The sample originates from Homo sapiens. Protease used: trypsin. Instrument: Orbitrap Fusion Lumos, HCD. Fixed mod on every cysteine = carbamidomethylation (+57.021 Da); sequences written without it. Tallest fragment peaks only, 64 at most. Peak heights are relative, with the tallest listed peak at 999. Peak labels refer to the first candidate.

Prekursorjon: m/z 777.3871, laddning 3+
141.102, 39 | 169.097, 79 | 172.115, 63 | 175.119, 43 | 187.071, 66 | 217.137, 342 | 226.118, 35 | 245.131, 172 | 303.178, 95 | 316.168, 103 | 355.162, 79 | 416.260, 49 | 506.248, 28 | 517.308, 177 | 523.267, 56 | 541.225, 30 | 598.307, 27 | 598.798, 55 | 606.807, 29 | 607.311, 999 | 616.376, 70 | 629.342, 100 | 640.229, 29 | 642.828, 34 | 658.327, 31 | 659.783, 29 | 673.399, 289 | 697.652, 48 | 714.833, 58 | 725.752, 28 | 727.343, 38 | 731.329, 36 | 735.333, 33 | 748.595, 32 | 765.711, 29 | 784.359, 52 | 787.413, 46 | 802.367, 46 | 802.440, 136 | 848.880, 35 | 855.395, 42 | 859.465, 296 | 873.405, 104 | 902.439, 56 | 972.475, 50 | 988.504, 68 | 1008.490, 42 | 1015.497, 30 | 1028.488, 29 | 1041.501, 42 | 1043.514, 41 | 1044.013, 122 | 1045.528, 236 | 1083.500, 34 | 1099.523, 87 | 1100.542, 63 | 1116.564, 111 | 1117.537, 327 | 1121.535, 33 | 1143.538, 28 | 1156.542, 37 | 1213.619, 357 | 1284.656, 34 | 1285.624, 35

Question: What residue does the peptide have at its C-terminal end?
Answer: Arginine, R.

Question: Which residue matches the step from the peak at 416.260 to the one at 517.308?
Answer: The spacing of 101.048 matches threonine (T), whose residue mass is 101.048.

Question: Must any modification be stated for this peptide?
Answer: Yes. Modification entry: a diglycine remnant of ubiquitin on K5.

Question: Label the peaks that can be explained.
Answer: 141.102 (internal AP-CO); 169.097 (internal AP); 175.119 (y1); 187.071 (internal AD); 217.137 (a2); 226.118 (internal PAG); 245.131 (b2); 303.178 (y2); 316.168 (b3); 355.162 (internal PAGE); 416.260 (y3); 517.308 (y4); 523.267 (y10^2); 541.225 (internal PAGEGE); 598.307 (y12-H2O^2); 607.311 (y12^2); 616.376 (y5); 629.342 (b5); 642.828 (y13^2); 673.399 (y6); 727.343 (b15-H2O^2); 787.413 (b7); 802.440 (y7); 848.880 (b18-H2O^2); 859.465 (y8); 902.439 (b8); 972.475 (y19^2); 988.504 (y9); 1028.488 (b10-H2O); 1043.514 (y21^2); 1045.528 (y10); 1099.523 (b11-H2O); 1116.564 (y11); 1117.537 (b11); 1213.619 (y12); 1284.656 (y13); 1285.624 (b13)

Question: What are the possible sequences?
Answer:
1. MLAAK[+114.0429]SADGSAPAGEGEGVTLQR	very high, 99%

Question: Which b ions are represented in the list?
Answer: b2, b3, b5, b7, b8, b11 and b13.

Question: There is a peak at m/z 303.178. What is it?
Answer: m/z 303.178 is identified as y2, representing the last 2 residues (QR), charge 1+.

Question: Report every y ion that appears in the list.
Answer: y1, y2, y3, y4, y5, y6, y7, y8, y9, y10, y11, y12, y13, y19 and y21.

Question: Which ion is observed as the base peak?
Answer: m/z 607.311: y12^2, the last 12 residues (PAGEGEGVTLQR), charge 2+.